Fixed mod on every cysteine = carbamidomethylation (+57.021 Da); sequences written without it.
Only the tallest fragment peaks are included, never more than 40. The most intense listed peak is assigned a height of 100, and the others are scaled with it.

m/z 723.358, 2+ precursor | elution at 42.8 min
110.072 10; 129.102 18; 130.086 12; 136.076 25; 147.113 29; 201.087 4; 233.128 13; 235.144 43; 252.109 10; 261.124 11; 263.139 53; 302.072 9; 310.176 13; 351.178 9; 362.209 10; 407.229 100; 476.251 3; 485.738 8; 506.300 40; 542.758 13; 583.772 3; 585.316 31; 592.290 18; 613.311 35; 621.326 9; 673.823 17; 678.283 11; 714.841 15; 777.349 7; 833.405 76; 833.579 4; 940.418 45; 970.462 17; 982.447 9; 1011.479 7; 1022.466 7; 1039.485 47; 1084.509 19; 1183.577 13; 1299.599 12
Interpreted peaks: 147.113 [y1 +K]; 310.176 [y2 +Y]; 407.229 [y3 +P]; 506.300 [y4 +V]; 621.326 [y5 +D]; 833.405 [y7 +PD]; 970.462 [y8 +H]; 485.738 [y8^2+]; 1084.509 [y9 +N]; 542.758 [y9^2+]; 1183.577 [y10 +V]; 592.290 [y10^2+]; 673.823 [y11^2+ +Y]; 263.139 [b2 +VY]; 362.209 [b3 +V]; 476.251 [b4 +N]; 613.311 [b5 +H]; 940.418 [b8 +PDD]; 1039.485 [b9 +V]; 1299.599 [b11 +PY]; 129.102 [y1-H2O]; 130.086 [y1-NH3]; 583.772 [y10-NH3^2+]; 1022.466 [b9-NH3]; 235.144 [a2]; 585.316 [a5]; 714.841 [precursor-NH3^2+]; 233.128 [internal-PY-CO]; 252.109 [internal-NH]; 261.124 [internal-PY]; 351.178 [internal-VNH]; 110.072 [immonium H]; 136.076 [immonium Y]
What it could be:
- VYVNHPDDVPYK [0.99]
PTMs: none
Molecular formula: C67H96N16O20
Theoretical neutral mass: 1444.6987 Da
Matched intensity: 94%
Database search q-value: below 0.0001
Precursor neutral mass: 1444.701 Da
Residues the ladder does not order: P6-D7

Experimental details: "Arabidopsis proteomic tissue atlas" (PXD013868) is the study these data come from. Species sampled: Arabidopsis thaliana. Protease: trypsin. Instrument used: Q Exactive HF. Fragmentation used: HCD.